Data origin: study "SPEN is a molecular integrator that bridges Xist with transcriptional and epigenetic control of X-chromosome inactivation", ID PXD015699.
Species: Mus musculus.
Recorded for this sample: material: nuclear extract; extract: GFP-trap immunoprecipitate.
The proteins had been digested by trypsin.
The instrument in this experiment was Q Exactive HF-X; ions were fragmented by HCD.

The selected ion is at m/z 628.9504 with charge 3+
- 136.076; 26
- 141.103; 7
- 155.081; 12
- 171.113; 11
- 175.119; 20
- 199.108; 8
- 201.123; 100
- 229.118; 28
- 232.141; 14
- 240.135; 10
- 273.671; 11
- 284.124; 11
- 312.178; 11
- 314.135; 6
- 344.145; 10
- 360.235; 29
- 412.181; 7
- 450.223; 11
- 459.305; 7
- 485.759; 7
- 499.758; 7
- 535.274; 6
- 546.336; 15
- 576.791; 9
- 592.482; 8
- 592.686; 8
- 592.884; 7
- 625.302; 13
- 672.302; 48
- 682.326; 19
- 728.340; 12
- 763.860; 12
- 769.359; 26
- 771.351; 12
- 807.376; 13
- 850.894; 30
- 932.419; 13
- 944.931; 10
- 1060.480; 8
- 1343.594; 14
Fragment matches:
  175.12 y1
  312.18 y2
  625.30 y5
  682.33 y6
  769.36 y7
  932.42 y8
  1060.48 y9
  1343.59 y12
  672.30 y12++
  771.35 y14++
  229.12 b2
  344.15 b3
  201.12 a2
  155.08 int(GP)
  171.11 int(PT-CO)
  199.11 int(PT)
  284.12 int(PAD)
  314.14 int(DPT)
  412.18 int(PADQ)
  136.08 imm(Y)
Leading candidate: DLDPTPADQYSGPSEHR
Probability correct: 0.99
PTMs: none
Calculated mass: 1883.8286 Da
Precursor mass error: +0.4 ppm
Matched intensity: 63%
Cleavages seen: 10 of 16
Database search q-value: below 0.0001
Protein match: Protein Shroom2 (Shroom2, A2ALU4)
Protein positions: 722-738
Taxon: Mus musculus